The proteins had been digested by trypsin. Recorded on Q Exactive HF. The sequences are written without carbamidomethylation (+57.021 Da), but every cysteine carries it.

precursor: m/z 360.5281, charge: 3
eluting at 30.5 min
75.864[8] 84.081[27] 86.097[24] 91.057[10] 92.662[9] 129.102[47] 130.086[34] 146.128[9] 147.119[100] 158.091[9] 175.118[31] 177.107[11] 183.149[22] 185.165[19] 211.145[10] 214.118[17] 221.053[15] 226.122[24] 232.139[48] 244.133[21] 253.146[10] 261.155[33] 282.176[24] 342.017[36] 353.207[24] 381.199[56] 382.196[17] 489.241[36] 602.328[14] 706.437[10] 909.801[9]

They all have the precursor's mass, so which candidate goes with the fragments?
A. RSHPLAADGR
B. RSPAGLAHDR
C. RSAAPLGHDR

RSHPLAADGR, option A. b and y ions matched: 5 for A, 1 for B and 2 for C.

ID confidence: very strong
Ions assigned: 86.097: imm(L/I), 158.091: y(1)-NH3, 175.118: y(1), 232.139: y(2), 353.207: a(3), 381.199: b(3), 489.241: y(5), 602.328: y(6)